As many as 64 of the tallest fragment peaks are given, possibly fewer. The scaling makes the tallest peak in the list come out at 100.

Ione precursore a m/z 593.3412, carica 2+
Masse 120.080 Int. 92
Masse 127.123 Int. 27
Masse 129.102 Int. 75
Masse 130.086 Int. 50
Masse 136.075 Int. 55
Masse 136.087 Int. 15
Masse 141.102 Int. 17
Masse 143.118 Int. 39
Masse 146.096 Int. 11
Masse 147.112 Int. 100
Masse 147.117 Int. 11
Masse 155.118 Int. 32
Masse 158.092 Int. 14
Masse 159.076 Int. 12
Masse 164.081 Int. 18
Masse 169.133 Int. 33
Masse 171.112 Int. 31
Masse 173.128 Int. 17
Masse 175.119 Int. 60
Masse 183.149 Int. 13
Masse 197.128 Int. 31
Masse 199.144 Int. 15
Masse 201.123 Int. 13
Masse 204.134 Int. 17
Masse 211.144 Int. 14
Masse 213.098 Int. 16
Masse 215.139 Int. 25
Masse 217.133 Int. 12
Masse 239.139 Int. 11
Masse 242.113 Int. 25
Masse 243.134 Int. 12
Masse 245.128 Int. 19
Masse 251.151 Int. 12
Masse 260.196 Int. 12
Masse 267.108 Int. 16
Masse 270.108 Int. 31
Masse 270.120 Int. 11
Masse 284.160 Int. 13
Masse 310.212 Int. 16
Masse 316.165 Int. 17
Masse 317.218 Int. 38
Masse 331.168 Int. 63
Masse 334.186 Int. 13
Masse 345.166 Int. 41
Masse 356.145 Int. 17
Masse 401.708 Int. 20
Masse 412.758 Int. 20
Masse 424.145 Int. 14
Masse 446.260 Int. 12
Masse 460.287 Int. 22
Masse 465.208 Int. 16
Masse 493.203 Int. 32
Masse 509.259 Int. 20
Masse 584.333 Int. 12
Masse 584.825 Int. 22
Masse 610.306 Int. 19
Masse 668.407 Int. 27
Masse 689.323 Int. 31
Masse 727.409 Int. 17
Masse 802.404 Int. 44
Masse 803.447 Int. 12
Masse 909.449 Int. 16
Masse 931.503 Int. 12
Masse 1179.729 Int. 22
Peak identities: 147.112 [y1]; 129.102 [y1-H2O]; 130.086 [y1-NH3]; 317.218 [y3]; 155.118 [b1]; 127.123 [a1]; 584.825 [precursor-NH3^2]; 509.259 [b4-NH3]; 610.306 [b5-NH3]; 909.449 [b8-NH3]; 284.160 [b2]; 446.260 [y4]; 260.196 [y2]; 584.333 [precursor-H2O^2]
Putative peptide: (+26)-KEELTLEGIK (prob. 80%); something unlisted (prob. 20%)
Measured neutral mass: 1184.668 Da

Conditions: The sample material stems from Homo sapiens. Recorded for this sample: strain: OCI-AML5; material: cells. Digestion was done with trypsin. Note that the data were acquired on Q Exactive HF with HCD fragmentation.